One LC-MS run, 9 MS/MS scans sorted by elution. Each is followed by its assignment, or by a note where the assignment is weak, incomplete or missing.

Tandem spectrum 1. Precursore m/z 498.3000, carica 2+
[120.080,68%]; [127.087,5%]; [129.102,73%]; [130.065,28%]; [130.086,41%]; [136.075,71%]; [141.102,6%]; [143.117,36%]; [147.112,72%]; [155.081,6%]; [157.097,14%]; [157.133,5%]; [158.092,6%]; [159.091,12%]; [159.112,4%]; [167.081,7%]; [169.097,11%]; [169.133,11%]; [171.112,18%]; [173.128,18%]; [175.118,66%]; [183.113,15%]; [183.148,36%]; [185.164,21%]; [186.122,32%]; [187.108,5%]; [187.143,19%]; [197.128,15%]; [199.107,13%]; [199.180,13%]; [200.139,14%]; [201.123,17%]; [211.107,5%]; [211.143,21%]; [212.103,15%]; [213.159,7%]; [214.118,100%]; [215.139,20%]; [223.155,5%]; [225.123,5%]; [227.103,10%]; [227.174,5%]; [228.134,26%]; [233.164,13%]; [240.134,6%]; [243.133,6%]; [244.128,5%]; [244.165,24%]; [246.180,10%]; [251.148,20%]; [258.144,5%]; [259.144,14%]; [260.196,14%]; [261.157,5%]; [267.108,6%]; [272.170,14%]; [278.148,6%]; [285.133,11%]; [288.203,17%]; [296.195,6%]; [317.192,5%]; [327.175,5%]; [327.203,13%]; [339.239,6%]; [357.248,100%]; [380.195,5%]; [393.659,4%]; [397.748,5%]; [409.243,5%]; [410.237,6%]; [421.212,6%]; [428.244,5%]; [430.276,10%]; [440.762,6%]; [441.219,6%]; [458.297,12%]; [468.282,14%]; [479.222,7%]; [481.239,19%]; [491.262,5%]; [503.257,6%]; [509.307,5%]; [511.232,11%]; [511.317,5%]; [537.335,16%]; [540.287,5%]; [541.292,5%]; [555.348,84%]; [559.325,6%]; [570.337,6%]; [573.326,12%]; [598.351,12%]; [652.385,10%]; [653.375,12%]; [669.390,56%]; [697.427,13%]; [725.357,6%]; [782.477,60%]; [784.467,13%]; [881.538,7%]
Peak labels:
147.11  y1+ +K
260.20  y2+ +I
357.25  y3+ +P
458.30  y4+ +T
555.35  y5+ +P
669.39  y6+ +N
782.48  y7+ +L
881.54  y8+ +V
214.12  b2+ +[+43.0058]-AV
327.20  b3+ +L
129.10  y1-H2O+
130.09  y1-NH3+
339.24  y3-H2O+
537.34  y5-H2O+
186.12  a2+
409.24  int PTPI
Peptide: [+43.0058]-AVLNPTPIK
How sure: 90%

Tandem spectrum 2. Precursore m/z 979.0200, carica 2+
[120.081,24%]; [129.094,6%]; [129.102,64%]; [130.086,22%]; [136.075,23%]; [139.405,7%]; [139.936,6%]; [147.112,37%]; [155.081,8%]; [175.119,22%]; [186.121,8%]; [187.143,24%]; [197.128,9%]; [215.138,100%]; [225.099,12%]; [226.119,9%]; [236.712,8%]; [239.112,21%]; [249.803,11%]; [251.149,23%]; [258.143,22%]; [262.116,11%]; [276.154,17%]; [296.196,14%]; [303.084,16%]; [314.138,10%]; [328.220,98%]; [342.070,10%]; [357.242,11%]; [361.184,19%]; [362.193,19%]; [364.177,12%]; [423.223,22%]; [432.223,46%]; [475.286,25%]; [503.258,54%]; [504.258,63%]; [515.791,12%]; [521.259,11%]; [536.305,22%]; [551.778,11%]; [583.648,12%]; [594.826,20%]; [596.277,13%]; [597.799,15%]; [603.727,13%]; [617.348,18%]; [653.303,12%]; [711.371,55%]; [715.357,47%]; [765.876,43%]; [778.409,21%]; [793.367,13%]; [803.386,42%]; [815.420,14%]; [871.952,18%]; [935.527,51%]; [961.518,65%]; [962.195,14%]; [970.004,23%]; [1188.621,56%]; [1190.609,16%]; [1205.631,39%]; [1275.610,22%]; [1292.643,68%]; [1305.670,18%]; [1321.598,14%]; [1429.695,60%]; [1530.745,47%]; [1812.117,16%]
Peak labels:
147.11  y1+ +K
276.15  y2+ +E
423.22  y3+ +F
536.31  y4+ +L
778.41  y6+ +NQ
1292.64  y11+
1429.70  y12+ +H
715.36  y12++
1530.75  y13+ +T
765.88  y13++
815.42  y14++ +V
871.95  y15++ +I
215.14  b2+ +TL
328.22  b3+ +I
711.37  b13++
129.10  y1-H2O+
130.09  y1-NH3+
258.14  y2-H2O+
1275.61  y11-NH3+
197.13  b2-H2O+
187.14  a2+
970.00  precursor-H2O++
225.10  int HS
239.11  int TH
503.26  int NQLF
120.08  F immonium
Peptide: TLIVTHSNQ[+0.9840]ALNQLFEK
How sure: 70%
Competing matches: TLIVTHSN[+0.9840]QALNQLFEK (confidence 25%)
The doubt is over which residue is modified.

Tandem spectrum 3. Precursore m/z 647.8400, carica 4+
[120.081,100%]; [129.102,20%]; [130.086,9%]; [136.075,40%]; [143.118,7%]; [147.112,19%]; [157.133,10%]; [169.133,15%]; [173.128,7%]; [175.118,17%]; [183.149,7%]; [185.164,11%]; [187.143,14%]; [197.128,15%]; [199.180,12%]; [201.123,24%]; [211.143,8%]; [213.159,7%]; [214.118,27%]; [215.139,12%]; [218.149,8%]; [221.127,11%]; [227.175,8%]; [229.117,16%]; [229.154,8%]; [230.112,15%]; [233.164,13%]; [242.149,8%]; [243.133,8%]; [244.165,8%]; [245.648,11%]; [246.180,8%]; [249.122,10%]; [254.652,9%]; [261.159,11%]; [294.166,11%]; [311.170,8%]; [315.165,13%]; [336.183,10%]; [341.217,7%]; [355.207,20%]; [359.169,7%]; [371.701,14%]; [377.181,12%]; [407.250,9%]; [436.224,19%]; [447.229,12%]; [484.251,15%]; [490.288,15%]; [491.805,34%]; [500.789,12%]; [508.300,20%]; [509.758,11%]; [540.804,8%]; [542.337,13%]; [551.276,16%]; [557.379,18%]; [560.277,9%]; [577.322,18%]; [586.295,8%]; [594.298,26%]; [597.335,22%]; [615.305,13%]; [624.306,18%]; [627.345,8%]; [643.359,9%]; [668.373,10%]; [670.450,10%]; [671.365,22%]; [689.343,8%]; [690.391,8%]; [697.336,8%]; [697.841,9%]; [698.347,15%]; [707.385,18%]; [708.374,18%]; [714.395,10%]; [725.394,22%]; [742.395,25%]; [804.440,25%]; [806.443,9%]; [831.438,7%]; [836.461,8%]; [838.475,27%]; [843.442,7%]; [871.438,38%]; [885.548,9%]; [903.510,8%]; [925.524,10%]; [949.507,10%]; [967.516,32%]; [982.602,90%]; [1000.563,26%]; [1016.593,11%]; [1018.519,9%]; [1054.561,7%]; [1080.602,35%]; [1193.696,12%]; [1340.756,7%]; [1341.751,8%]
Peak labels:
147.11  y1+ +K
218.15  y2+ +A
355.21  y3+ +H
484.25  y4+ +E
597.34  y5+ +L
725.39  y6+ +Q
838.48  y7+ +I
967.52  y8+ +E
1080.60  y9+ +L
540.80  y9++
1193.70  y10+ +L
1340.76  y11+ +F
294.17  b2+ +RH
407.25  b3+ +L
508.30  b4+ +T
254.65  b4++
671.37  b5+ +Y
336.18  b5++
742.40  b6+ +A
371.70  b6++
871.44  b7+ +E
436.22  b7++
1018.52  b8+ +F
509.76  b8++
560.28  b9++ +T
624.31  b10++ +Q
697.84  b11++ +F
129.10  y1-H2O+
130.09  y1-NH3+
201.12  y2-NH3+
707.39  y6-H2O+
708.37  y6-NH3+
949.51  y8-H2O+
490.29  b4-H2O+
245.65  b4-H2O++
551.28  b9-H2O++
615.31  b10-H2O++
843.44  a7+
187.14  int LT-CO
197.13  int LT-H2O
199.18  int LL-CO
215.14  int LT
221.13  int FT-CO
227.18  int LL
230.11  int TQ
233.16  int FL-CO
242.15  int IQ
243.13  int LE
249.12  int FT
261.16  int FL
359.17  int FTQ-H2O
377.18  int FTQ
120.08  F immonium
136.08  Y immonium
698.35  b11++ 13C
1341.75  y11+ 13C
Peptide: RHLTYAEFTQFLLEIQLEHAK selected as M+1
How sure: 70%
Competing matches: RHLTYAEFTQ[+0.9840]FLLEIQLEHAK (confidence 20%)
Either deamidation, or the instrument picked a heavier isotope.

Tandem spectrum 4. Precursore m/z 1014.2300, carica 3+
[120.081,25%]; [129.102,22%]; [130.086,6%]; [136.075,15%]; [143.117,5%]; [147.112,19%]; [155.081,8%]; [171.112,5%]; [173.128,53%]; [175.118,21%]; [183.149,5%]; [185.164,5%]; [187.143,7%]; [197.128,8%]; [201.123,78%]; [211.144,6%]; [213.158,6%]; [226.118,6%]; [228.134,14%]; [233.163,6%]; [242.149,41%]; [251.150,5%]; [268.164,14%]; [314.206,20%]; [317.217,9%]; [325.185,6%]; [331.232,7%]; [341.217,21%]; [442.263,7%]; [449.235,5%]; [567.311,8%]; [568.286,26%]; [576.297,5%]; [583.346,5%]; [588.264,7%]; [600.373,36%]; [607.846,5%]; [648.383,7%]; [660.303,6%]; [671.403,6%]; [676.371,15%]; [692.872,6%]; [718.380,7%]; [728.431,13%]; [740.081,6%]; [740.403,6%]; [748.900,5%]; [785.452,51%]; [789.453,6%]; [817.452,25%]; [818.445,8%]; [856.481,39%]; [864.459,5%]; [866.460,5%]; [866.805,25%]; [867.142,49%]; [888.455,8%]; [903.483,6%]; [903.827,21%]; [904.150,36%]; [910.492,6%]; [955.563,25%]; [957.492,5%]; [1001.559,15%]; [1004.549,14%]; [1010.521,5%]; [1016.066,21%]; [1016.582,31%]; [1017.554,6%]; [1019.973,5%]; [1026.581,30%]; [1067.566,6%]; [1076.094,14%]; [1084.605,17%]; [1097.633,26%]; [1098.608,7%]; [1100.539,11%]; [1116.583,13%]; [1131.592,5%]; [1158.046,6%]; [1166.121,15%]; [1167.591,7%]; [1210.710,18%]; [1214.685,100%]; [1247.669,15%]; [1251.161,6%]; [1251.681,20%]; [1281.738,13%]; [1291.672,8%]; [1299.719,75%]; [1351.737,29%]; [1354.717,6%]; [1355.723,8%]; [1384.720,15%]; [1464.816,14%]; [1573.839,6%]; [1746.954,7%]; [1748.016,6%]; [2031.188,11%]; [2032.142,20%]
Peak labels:
175.12  y1+ +R
648.38  y5+
1004.55  y8+ +NLE
1214.69  y10+ +PI
607.85  y10++
1351.74  y11+ +H
676.37  y11++
1464.82  y12+ +L
789.45  y13++ +L
1016.07  y17++
1084.61  y18++ +H
1166.12  y19++ +Y
1299.72  y22++ +PGI
201.12  b2+ +TV
314.21  b3+ +I
442.26  b4+ +Q
1076.09  y18-NH3++
1354.72  y23-H2O++
173.13  a2+
268.16  int PGI
325.19  int PIN
341.22  int VIQ
567.31  int PDIQL
568.29  int PGIYH
120.08  F immonium
136.08  Y immonium
Peptide: TVIQPGIYHPDIQLLHPINLEFLVNR selected as M+1
How sure: 90%

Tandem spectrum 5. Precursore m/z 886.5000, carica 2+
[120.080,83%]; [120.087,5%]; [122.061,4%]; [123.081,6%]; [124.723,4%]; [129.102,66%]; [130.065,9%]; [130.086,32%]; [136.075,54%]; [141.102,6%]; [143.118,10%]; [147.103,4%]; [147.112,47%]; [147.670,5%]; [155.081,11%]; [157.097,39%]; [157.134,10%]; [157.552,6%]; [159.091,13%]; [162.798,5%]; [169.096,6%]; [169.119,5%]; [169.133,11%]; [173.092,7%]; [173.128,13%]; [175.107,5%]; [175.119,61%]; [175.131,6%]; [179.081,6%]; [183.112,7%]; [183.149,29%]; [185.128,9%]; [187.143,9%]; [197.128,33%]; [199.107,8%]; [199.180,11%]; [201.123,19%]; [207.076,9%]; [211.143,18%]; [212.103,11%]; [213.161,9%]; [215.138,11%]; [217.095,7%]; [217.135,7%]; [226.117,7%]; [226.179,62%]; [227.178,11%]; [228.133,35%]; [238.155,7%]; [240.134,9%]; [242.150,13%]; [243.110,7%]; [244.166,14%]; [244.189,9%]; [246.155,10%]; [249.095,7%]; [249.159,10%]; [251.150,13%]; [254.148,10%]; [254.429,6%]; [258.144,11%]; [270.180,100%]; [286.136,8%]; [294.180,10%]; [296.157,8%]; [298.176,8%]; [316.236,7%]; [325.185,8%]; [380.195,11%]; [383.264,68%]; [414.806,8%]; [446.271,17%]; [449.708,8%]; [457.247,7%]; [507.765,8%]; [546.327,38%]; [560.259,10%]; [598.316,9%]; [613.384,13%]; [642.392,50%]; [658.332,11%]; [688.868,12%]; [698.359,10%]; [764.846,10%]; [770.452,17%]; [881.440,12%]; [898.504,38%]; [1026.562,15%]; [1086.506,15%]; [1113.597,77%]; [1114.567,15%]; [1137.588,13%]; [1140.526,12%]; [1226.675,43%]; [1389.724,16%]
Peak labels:
175.12  y1+ +R
246.16  y2+ +A
446.27  y4+ +TV
642.39  y6+ +PV
770.45  y7+ +Q
898.50  y8+ +Q
1026.56  y9+ +Q
1113.60  y10+ +S
1226.68  y11+ +I
157.10  b1+ +[+43.0058]-I
270.18  b2+ +L
383.26  b3+ +L
546.33  b4+ +Y
129.10  a1+
169.13  int PV-CO
173.13  int IS-CO
183.11  int IS-H2O
197.13  int PV
201.12  int IS
226.12  int QP
298.18  int PVT
325.19  int QPV
136.08  Y immonium
Peptide: [+43.0058]-ILLYISQQQPVTVAR
How sure: 99%

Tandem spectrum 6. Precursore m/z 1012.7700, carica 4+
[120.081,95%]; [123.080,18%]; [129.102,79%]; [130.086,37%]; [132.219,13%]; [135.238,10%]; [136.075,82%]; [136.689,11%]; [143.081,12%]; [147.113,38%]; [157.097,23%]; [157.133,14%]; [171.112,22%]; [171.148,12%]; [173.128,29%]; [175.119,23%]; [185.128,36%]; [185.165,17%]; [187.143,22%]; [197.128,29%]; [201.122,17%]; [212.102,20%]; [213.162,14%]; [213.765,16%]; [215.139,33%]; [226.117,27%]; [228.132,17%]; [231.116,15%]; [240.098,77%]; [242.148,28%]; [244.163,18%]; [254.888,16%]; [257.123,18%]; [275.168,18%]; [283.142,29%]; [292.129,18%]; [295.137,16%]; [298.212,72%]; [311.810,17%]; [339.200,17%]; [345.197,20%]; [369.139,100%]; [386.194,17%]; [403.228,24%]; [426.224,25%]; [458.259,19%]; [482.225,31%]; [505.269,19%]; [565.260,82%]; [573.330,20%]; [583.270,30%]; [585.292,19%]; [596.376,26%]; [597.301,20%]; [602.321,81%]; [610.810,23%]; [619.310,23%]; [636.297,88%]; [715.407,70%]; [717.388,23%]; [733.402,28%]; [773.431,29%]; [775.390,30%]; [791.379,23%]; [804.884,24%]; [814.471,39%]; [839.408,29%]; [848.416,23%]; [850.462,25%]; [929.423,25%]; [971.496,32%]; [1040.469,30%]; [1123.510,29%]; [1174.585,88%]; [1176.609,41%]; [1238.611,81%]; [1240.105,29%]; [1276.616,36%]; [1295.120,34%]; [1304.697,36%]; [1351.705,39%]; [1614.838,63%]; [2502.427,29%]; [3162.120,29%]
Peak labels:
147.11  y1+ +K
275.17  y2+ +Q
403.23  y3+ +Q
602.32  y5+ +AQ
715.41  y6+ +L
814.47  y7+ +V
1304.70  y11+
240.10  b2+ +[-17.0265]-QQ
369.14  b3+ +E
482.23  b4+ +L
583.27  b5+ +T
848.42  b14++
129.10  y1-H2O+
130.09  y1-NH3+
585.29  y5-NH3+
565.26  b5-H2O+
636.30  b6-H2O+
775.39  b13-H2O++
839.41  b14-H2O++
212.10  a2+
120.08  F immonium
136.08  Y immonium
Peptide: [-17.0265]-QQELTALYQMQHLQYQQFLIQQQYAQVLAQQQK
How sure: 90%

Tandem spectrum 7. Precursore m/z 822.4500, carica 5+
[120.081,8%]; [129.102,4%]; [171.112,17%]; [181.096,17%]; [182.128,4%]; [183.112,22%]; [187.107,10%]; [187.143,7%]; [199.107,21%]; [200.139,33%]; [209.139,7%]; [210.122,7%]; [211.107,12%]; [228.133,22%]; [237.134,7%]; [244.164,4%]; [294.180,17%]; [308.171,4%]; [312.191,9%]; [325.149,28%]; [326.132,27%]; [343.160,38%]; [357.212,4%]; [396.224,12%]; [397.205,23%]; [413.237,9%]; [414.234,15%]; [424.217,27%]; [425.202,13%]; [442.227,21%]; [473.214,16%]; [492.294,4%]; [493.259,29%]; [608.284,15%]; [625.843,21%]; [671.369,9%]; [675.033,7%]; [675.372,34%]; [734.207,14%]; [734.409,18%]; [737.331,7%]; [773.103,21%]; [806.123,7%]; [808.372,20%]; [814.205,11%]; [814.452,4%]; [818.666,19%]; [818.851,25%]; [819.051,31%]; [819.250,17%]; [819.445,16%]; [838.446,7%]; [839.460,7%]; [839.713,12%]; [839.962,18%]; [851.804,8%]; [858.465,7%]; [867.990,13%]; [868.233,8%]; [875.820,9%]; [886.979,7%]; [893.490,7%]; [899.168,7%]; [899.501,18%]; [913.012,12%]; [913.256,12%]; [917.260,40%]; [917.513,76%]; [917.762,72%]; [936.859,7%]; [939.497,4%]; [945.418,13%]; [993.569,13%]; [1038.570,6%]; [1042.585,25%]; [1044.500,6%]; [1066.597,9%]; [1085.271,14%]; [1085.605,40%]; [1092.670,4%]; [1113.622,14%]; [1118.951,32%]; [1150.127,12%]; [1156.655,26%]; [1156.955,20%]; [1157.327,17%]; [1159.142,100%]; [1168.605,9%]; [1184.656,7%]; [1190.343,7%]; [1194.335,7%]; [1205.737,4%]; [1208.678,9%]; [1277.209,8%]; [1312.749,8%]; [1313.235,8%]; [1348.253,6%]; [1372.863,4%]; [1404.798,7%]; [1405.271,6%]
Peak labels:
493.26  y5+
608.28  y6+ +D
737.33  y7+ +E
808.37  y8+ +A
945.42  y9+ +H
473.21  y9++
1044.50  y10+ +V
1159.14  y22++
773.10  y22+++
1208.68  y23++ +V
806.12  y23+++
1277.21  y24++ +H
851.80  y24+++
1312.75  y25++ +A
1404.80  y27++ +LA
936.86  y27+++
993.57  y29+++ +GI
1042.59  y30+++ +F
1085.27  y32+++ +GA
1118.95  y33+++ +T
1156.66  y34+++ +L
1190.34  y35+++ +T
228.13  b2+ +QV
343.16  b3+ +D
442.23  b4+ +V
1348.25  b26++
899.17  b26+++
129.10  y1-H2O+
1150.13  y22-H2O++
210.12  b2-H2O+
211.11  b2-NH3+
325.15  b3-H2O+
326.13  b3-NH3+
424.22  b4-H2O+
425.20  b4-NH3+
893.49  b9-H2O+
1168.61  b12-H2O+
886.98  b18-H2O++
200.14  a2+
414.23  a4+
818.67  precursor-H2O^5
818.85  precursor-NH3^5
171.11  int GI
181.10  int PT-H2O
199.11  int PT
209.14  int HV-CO
237.13  int HV
294.18  int PTL-H2O
308.17  int AHV
312.19  int PTL
413.24  int PTLT
120.08  F immonium
819.05  precursor-NH3^5 13C
819.25  precursor-NH3^5 13C2
819.45  precursor-NH3^5 13C3
899.50  b26+++ 13C
1085.61  y32+++ 13C
Peptide: QVDVPTLTGAFGILAAHVPTLQVLRPGLVVVHAEDGTTSK selected as M+1
How sure: 90%

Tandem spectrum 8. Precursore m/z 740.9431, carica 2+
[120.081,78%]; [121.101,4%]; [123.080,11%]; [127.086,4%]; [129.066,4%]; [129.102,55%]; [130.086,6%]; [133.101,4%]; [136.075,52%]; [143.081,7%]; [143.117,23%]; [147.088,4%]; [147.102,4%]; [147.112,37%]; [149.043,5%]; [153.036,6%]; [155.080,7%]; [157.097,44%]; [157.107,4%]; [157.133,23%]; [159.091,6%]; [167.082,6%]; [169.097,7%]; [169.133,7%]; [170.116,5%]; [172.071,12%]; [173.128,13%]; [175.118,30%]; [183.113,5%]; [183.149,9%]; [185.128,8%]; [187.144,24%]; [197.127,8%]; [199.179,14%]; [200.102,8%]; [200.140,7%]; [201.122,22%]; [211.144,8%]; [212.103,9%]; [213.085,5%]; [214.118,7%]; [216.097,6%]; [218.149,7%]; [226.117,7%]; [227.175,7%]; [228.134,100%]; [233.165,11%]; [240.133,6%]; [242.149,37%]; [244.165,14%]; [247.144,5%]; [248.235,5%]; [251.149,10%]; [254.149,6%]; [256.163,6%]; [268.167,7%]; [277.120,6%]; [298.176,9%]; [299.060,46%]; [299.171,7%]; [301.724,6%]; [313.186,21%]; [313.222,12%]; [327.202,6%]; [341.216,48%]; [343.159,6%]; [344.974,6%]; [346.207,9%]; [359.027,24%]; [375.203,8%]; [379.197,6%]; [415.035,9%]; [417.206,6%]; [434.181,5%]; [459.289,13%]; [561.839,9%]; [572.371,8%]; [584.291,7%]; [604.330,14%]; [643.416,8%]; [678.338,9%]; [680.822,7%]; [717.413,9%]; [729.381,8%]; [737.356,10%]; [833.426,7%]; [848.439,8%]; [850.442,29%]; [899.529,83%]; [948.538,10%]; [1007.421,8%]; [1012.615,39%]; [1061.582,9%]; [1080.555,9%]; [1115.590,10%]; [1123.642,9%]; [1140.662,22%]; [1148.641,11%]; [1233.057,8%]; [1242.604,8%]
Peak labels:
147.11  y1+ +K
218.15  y2+ +A
346.21  y4+ +GA
459.29  y5+ +L
572.37  y6+ +L
643.42  y7+ +A
899.53  y10+ +GAQ
1012.62  y11+ +L
1140.66  y12+ +Q
157.10  b1+ +[+43.0058]-L
228.13  b2+ +A
341.22  b3+ +I
130.09  y1-NH3+
201.12  y2-NH3+
1123.64  y12-NH3+
129.10  a1+
200.14  a2+
313.22  a3+
200.10  int GAA
242.15  int LGA
299.17  int QLG
313.19  int AIQ
Peptide: [+43.0058]-LAIQLGAQALLGAAK
How sure: 99%

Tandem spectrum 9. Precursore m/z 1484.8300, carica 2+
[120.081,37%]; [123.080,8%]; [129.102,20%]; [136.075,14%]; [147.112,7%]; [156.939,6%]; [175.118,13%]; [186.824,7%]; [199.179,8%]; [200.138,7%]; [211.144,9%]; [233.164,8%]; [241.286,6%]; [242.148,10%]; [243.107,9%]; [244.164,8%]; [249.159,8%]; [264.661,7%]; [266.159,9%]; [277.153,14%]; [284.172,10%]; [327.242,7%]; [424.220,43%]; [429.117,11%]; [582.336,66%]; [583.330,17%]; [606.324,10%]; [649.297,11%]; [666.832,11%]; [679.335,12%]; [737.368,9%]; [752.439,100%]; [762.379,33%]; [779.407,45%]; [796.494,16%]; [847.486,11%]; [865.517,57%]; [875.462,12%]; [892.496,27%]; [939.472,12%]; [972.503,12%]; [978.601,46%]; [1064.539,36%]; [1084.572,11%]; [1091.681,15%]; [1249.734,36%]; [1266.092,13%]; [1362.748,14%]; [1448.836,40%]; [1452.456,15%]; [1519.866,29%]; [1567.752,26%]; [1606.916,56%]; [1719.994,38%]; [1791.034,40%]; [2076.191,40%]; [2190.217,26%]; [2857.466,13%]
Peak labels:
147.11  y1+ +K
284.17  y2+ +H
582.34  y5+ +GLQ
752.44  y7+ +GI
865.52  y8+ +L
978.60  y9+ +L
1091.68  y10+ +L
1249.73  y12+ +SA
1448.84  y14+ +AQ
1519.87  y15+ +A
1606.92  y16+ +S
1719.99  y17+ +L
1791.03  y18+ +A
2076.19  y21+ +GDL
277.15  b2+ +IY
424.22  b3+ +F
779.41  b6+ +LNQ
892.50  b7+ +L
1064.54  b9+ +GD
129.10  y1-H2O+
266.16  y2-H2O+
762.38  b6-NH3+
875.46  b7-NH3+
249.16  a2+
242.15  int QL
243.11  int NQ
120.08  F immonium
136.08  Y immonium
Peptide: IYFLNQLGDLALSAAQSALLLGIGLQHK selected as M+1
How sure: 90%

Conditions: This one is from Homo sapiens. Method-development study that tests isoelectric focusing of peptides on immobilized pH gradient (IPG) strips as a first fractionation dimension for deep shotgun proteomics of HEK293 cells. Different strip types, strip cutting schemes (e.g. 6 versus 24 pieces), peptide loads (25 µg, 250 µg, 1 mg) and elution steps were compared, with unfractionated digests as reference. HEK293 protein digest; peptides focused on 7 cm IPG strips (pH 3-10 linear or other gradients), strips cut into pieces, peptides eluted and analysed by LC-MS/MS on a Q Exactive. Sample conditions: run type: fraction series; strain: HEK293; material: cells; dose: 1 mg peptide; fraction: 04. Cleavage enzyme: trypsin. The peptide ions were fragmented by HCD.